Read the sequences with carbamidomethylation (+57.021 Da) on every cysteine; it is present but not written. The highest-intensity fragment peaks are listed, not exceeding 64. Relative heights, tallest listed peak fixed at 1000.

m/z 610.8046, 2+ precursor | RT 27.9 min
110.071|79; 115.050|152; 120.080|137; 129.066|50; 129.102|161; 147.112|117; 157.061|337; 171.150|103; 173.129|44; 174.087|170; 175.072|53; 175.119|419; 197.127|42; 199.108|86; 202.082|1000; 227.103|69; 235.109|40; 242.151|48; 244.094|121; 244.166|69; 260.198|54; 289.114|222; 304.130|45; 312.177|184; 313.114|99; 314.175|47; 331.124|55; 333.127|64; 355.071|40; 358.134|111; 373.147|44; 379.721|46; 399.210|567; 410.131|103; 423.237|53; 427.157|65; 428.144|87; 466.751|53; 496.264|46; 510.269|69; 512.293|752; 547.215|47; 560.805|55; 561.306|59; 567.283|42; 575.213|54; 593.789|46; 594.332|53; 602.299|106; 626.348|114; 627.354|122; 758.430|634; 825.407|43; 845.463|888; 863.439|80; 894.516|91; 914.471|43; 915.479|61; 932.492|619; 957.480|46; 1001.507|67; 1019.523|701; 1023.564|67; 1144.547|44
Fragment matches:
175.119 y1 +R
312.177 y2 +H
399.210 y3 +S
512.293 y4 +L
758.430 y6 +FV
379.721 y6²⁺
845.463 y7 +S
423.237 y7²⁺
932.492 y8 +S
466.751 y8²⁺
1019.523 y9 +S
510.269 y9²⁺
567.283 y10²⁺ +N
202.082 b2 +SN
289.114 b3 +S
594.332 y5-NH3
914.471 y8-H2O
915.479 y8-NH3
1001.507 y9-H2O
358.134 b4-H2O
174.087 a2
602.299 prec-NH3²⁺
157.061 internal SS-H2O
175.072 internal SS
235.109 internal SF
110.071 Imm-H
120.080 Imm-F
Best candidate: SNSSSFVLSHR
Probability correct: 0.99
Runners-up: none found
Precursor error: +0.1 ppm; Intensity explained: 74%; Bond coverage: 9 of 10; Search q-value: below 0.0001; From protein: Oxytocin receptor (OXTR, P30559); Location: 366-376; Organism: Homo sapiens; Neutral mass: 1219.595 Da; Stretches of unproven order: F6-V7

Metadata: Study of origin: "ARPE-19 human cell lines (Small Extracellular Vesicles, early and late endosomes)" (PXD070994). Organism: Homo sapiens. Sample conditions: strain: ARPE-19; material: late endosomes; genotype: wild type. Digestion of the proteins employed trypsin. These spectra were measured on Q Exactive HF.